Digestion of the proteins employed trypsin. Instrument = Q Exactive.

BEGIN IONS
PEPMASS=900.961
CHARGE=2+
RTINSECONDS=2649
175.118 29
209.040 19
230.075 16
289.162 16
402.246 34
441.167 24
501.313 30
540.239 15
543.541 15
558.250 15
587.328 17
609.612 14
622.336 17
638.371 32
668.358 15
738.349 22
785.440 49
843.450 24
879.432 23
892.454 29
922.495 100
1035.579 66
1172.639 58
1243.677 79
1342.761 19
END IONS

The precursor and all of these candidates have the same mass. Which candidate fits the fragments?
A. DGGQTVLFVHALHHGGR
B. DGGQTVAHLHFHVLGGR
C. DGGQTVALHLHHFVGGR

B = DGGQTVAHLHFHVLGGR.

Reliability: 0.99
Ion assignments:
| m/z | ion |
|---|---|
| 175.12 | y_1 |
| 230.08 | b_3 |
| 289.16 | y_3 |
| 402.25 | y_4 |
| 441.17 | b_5-H2O |
| 501.31 | y_5 |
| 540.24 | b_6-H2O |
| 558.25 | b_6 |
| 622.34 | y_11++ |
| 638.37 | y_6 |
| 785.44 | y_7 |
| 843.45 | y_16++ |
| 879.43 | b_9 |
| 892.45 | p-NH3++ |
| 922.50 | y_8 |
| 1035.58 | y_9 |
| 1172.64 | y_10 |
| 1243.68 | y_11 |
| 1342.76 | y_12 |